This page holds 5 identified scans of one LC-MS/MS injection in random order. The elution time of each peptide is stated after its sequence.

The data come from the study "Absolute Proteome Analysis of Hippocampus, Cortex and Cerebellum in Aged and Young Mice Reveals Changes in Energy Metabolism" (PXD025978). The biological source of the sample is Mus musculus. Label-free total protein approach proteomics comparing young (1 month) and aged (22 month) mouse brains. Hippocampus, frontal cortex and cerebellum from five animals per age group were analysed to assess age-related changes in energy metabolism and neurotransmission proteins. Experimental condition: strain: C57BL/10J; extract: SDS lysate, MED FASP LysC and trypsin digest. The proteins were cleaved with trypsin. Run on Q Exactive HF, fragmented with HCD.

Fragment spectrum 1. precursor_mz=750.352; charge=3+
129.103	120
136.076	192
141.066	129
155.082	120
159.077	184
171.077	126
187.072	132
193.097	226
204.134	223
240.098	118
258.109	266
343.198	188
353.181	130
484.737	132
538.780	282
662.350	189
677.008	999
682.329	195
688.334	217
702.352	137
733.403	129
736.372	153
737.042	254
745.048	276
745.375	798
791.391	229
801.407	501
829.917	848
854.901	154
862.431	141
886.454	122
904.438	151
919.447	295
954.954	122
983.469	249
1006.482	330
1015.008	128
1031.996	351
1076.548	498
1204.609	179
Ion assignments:
1031.996 y22²⁺
1006.482 y11
919.447 y10
258.109 int GAE
983.469 y21²⁺
791.391 y8
204.134 y2
688.334 y22³⁺
662.350 y7
159.077 a2
854.901 y18²⁺
736.372 b8-H2O
904.438 y19²⁺
862.431 y9
187.072 b2
484.737 b10²⁺
954.954 y20²⁺
129.103 y1-H2O
240.098 int GAE-H2O
Putative IDs:
#1 GEPGTVGRVDCTASGAENSGSLGK, 0.99
RT (min): 45.4

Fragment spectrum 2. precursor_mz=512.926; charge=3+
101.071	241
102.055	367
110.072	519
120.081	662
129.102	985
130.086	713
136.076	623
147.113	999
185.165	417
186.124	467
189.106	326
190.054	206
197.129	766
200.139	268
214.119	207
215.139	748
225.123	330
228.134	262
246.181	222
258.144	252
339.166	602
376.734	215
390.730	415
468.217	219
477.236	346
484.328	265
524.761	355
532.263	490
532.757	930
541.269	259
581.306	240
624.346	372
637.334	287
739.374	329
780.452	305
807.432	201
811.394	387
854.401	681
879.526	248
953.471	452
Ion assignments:
147.113 y1
129.102 y1-H2O
532.757 y9-NH3²⁺
215.139 a2
130.086 y1-NH3
854.401 y7
136.076 Y immonium
339.166 b3-H2O
532.263 y9-H2O²⁺
186.124 int NV-CO
953.471 y8
624.346 y5
102.055 a1
477.236 y8²⁺
225.123 b2-H2O
739.374 y6
200.139 int LN-CO
228.134 int LN
541.269 y9²⁺
101.071 Q immonium
214.119 int NV
Putative IDs:
#1 ELNVQVDDSYARK, 0.99
RT (min): 46.7

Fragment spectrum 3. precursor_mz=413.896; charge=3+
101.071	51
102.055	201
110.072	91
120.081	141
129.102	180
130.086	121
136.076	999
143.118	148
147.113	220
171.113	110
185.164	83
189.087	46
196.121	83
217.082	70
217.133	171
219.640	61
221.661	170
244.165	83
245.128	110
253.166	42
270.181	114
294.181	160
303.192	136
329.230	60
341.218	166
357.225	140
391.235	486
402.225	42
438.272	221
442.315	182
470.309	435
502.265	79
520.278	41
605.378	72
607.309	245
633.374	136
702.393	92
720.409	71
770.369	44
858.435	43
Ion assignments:
136.076 Y immonium
391.235 y3
470.309 b4
607.309 y5
147.113 y1
102.055 E immonium
442.315 a4
129.102 y1-H2O
217.133 int PF-CO
294.181 y2
120.081 F immonium
357.225 b3
633.374 b5
130.086 y1-NH3
245.128 int PF
702.393 b6-H2O
196.121 y3²⁺
502.265 y4-H2O
605.378 a5
720.409 b6
217.082 int SE
329.230 a3
189.087 int SE-CO
770.369 y6
253.166 b2-NH3
520.278 y4
Putative IDs:
#1 IRSLYSEPFK, 0.99
RT (min): 52.5

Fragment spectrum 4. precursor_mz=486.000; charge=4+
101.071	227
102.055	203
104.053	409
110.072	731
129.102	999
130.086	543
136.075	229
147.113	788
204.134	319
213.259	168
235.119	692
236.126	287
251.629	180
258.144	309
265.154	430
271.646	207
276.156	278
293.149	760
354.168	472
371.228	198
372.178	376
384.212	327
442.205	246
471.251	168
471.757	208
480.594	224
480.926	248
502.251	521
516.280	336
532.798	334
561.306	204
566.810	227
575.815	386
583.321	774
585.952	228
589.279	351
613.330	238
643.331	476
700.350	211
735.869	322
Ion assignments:
129.102 y1-H2O
147.113 y1
110.072 H immonium
235.119 b2
130.086 y1-NH3
502.251 y4
643.331 y11²⁺
354.168 b3-H2O
104.053 M immonium
575.815 b10²⁺
372.178 b3
589.279 y5
384.212 b10³⁺
735.869 y13²⁺
258.144 y2-H2O
236.126 b4²⁺
276.156 y2
566.810 b10-H2O²⁺
101.071 Q immonium
700.350 y12²⁺
271.646 b5²⁺
102.055 E immonium
251.629 y4²⁺
471.251 b4
Putative IDs:
#1 HPHVANPRLQMASPEEK, 0.99
RT (min): 33.8

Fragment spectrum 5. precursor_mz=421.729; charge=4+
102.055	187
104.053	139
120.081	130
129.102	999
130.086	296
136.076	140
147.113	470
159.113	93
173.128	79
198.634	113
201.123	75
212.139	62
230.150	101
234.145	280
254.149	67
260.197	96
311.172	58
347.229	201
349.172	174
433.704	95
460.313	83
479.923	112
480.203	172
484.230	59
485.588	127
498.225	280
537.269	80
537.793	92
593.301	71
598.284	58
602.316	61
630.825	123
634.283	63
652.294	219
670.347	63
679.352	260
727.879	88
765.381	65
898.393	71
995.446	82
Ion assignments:
129.102 y1-H2O
147.113 y1
130.086 y1-NH3
679.352 y12²⁺
347.229 y3
102.055 E immonium
485.588 y13³⁺
630.825 y11²⁺
230.150 b2
260.197 y2
537.793 y9²⁺
727.879 y13²⁺
460.313 y4
670.347 y12-H2O²⁺
212.139 b2-H2O
602.316 y10²⁺
Putative IDs:
#1 TKPPGEEREAEISLK, 0.99
RT (min): 36.1